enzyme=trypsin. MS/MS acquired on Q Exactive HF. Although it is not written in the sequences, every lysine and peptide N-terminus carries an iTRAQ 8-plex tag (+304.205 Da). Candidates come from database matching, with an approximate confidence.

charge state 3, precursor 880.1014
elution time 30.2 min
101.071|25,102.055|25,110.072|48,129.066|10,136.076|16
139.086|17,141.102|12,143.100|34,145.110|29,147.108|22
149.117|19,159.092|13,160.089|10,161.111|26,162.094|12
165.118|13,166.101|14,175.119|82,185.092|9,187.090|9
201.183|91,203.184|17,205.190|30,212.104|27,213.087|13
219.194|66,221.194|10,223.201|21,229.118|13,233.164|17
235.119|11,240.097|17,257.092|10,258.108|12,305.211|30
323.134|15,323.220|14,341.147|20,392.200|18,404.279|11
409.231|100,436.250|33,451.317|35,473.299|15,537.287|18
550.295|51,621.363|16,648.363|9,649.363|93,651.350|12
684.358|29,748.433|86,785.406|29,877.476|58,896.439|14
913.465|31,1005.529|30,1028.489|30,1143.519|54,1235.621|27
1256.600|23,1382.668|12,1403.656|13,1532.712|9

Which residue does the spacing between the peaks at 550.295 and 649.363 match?
It works out to 99.068, which fits valine (V) (residue mass 99.068).

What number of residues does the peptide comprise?
19 residues in total.

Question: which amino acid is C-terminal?
Arginine, written R.

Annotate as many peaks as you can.
101.071 = imm Q | 102.055 = imm E | 110.072 = imm H | 175.119 = y1 | 229.118 = internal-VE | 235.119 = internal-PH | 240.097 = internal-EQ-H2O | 258.108 = internal-EQ | 305.211 = cleaved tag | 392.200 = y3-NH3 | 409.231 = y3 | 436.250 = b1 | 537.287 = y4 | 550.295 = b2 | 621.363 = a3 | 649.363 = b3 | 684.358 = y5 | 748.433 = b4 | 785.406 = y6 | 877.476 = b5 | 896.439 = y7-NH3 | 913.465 = y7 | 1005.529 = b6 | 1028.489 = y8 | 1143.519 = y9 | 1235.621 = b8 | 1256.600 = y10 | 1403.656 = y11 | 1532.712 = y12

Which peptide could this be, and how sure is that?
MNVVEQTEFIDDQTFQPHR
Estimated confidence: 0.99
Competing matches: none

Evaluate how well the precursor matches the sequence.
A theoretical m/z of 880.1006 puts the error at +0.9 ppm.